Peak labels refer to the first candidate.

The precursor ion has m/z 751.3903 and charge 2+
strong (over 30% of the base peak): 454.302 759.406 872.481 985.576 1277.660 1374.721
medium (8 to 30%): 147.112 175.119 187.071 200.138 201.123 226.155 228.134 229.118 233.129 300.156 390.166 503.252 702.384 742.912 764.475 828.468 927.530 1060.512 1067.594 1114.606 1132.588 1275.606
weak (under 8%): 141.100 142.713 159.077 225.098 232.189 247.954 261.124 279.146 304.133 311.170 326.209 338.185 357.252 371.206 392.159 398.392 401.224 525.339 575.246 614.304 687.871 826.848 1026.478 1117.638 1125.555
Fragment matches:
* 454.302 = y4
* 300.156 = b3
* 1067.594 = y11-CH4SO
* 187.071 = b2
* 828.468 = y8
* 147.112 = y1
* 927.530 = y9
* 525.339 = y5
* 357.252 = y3
* 575.246 = b6
* 304.133 = GM(+15.99)V internal
* 159.077 = a2
Peptide: GEIAGM(+15.99)VGM(+15.99)VAPPLK (very strong)
Modified residues: oxidation on M6 and oxidation on M9
Calculated monoisotopic mass: 1500.7680 Da
Mass error: -1.3 ppm
Explained intensity: 28%
Bond coverage: 8 of 14
Order taken from the database: G1-E2, A4-M6, G8-V10, P13-L14

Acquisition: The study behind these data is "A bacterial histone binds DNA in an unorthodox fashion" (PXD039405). Sample conditions: organism: Bdellovibrio bacteriovorus; material: cells; extract: whole cell extract; method: Q Exactive, HCD, 120 min gradient. Digestion of the proteins employed trypsin. Fragmentation used: HCD.